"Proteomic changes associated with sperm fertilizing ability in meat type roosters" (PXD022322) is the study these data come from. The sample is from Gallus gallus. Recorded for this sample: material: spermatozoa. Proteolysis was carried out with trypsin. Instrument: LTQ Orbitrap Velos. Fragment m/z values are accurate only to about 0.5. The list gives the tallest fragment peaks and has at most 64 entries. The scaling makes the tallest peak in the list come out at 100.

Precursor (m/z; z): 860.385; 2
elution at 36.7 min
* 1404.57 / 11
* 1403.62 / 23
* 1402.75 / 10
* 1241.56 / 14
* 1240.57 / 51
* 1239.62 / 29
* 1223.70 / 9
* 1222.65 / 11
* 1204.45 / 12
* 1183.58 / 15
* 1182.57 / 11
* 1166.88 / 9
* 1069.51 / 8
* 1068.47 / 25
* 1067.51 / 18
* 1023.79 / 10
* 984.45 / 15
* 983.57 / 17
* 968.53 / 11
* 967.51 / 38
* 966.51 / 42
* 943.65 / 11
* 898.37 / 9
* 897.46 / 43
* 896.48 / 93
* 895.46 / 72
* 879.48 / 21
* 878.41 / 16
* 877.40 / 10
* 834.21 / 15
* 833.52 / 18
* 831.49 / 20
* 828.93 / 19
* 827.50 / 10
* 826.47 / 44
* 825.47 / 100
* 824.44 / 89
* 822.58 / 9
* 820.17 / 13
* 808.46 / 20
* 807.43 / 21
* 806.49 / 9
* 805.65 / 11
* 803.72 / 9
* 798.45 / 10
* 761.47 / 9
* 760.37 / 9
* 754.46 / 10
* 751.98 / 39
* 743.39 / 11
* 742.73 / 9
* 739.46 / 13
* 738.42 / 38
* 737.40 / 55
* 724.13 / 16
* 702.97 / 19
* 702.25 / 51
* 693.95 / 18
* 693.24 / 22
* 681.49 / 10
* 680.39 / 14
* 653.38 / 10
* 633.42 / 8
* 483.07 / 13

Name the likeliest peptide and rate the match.
FAVYGDTAASGNNM[Oxidation]TGK, 0.99

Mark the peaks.
653.38 [b6] | 680.39 [y6] | 702.25 [y14++] | 737.40 [y7] | 754.46 [b7] | 807.43 [b8-H2O or y8-NH3] | 824.44 [y8] | 825.47 [b8] | 826.47 [b8 isotope] | 877.40 [y9-H2O] | 878.41 [y9-NH3 or b9-H2O] | 895.46 [y9] | 896.48 [b9] | 897.46 [b9 isotope] | 966.51 [y10] | 983.57 [b10] | 1067.51 [y11] | 1182.57 [y12] | 1239.62 [y13] | 1402.75 [y14]

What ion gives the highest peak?
Assignment for m/z 825.47: b8, i.e. the first 8 residues (FAVYGDTA), charge 1+.